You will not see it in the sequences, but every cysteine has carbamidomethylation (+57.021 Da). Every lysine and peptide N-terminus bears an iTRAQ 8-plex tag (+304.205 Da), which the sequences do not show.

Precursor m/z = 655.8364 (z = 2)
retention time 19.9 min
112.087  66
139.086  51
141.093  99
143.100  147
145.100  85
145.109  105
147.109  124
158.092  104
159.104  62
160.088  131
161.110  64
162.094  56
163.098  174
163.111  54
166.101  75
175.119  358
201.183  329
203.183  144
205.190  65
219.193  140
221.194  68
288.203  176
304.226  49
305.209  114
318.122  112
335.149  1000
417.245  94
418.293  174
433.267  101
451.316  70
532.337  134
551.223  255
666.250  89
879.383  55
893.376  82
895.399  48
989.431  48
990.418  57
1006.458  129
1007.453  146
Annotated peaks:
175.119	y1
335.149	y2
551.223	y4
666.250	y5
893.376	y7
418.293	b1
532.337	b2
158.092	y1-NH3
318.122	y2-NH3
112.087	immonium R-NH3
Match: INIDTDCR 99%
Calculated monoisotopic mass: 1309.6603 Da
Share of listed intensity explained: 44%
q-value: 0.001
Protein: Fructose-1,6-bisphosphate aldolase (fbaA, B0JLP5)
Species: Microcystis aeruginosa
Observed mass: 1309.658 Da
Order taken from the database: T5-D6

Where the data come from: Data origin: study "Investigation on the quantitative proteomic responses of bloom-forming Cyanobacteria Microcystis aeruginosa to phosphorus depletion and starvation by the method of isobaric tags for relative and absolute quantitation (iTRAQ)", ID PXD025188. The sample was taken from Microcystis aeruginosa. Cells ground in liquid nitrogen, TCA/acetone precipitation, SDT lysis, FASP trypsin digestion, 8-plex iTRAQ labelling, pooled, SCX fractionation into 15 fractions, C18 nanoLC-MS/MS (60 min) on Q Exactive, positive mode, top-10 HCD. Conditions of this sample: strain: FACHB-905; material: cells; medium: BG-11 with varied phosphorus; time: 7 days; mixed conditions: phosphorus 5.4 mg/L (2 replicates), 0.054 mg/L (3 replicates), 0 mg/L (3 replicates); fraction: SCX fraction 6. Cleaved with trypsin. MS2 spectra: HCD, acquired on Q Exactive HF.